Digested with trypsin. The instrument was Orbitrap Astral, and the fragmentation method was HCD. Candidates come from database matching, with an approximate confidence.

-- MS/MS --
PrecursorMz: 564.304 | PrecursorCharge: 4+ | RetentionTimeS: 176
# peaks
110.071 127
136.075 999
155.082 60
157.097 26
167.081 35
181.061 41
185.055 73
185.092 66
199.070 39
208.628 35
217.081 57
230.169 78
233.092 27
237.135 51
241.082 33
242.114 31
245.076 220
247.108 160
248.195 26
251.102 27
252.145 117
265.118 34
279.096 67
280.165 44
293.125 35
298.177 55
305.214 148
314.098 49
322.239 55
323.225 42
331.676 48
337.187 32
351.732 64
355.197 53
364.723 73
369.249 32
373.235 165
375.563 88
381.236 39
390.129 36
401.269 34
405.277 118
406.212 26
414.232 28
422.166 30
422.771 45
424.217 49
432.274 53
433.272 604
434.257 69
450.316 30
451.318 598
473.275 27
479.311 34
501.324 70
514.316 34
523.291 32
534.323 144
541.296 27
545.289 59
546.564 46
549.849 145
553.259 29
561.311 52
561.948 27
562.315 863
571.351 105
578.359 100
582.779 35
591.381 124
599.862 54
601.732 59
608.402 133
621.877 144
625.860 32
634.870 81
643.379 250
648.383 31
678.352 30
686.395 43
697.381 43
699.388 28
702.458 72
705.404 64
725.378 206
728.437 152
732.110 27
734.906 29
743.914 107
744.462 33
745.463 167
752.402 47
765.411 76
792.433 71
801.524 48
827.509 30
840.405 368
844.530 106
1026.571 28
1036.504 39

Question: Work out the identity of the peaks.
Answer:
  110.071 imm H
  136.075 imm Y
  155.082 internal GP
  157.097 internal PS-28
  167.081 internal PS-18
  185.092 internal PS
  199.070 internal ES-18
  217.081 internal ES
  237.135 internal VH
  242.114 internal SGP
  245.076 internal DE
  251.102 internal YD-28
  279.096 internal YD
  280.165 internal PSI-18
  298.177 internal PSI
  305.214 whole tag
  355.197 internal GPSI
  364.723 y3-17^2
  373.235 y3^2
  381.236 y7^3
  405.277 a1
  422.771 y4^2
  433.272 b1
  451.318 y1
  479.311 y5^2
  514.316 y6-17^2
  534.323 a2
  545.289 b2-17
  562.315 b2
  571.351 y7^2
  591.381 y2-17
  599.862 y8^2
  608.402 y2
  634.870 y9-17^2
  643.379 y9^2
  697.381 a3
  699.388 y10-17^2
  725.378 b3
  728.437 y3-17
  745.463 y3
  765.411 y11^2
  827.509 y4-17
  840.405 b4
  844.530 y4

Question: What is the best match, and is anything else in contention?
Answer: (+304.21)-QEYDESGPSIVHR(+0.98)K(+304.21) [highly likely]

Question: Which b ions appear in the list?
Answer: b1, b2, b3 and b4.

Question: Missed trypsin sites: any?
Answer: Missed cleavages: none.

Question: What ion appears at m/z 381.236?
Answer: The m/z 381.236 peak is y7^3, meaning the last 7 residues (PSIVHRK), charge 3+.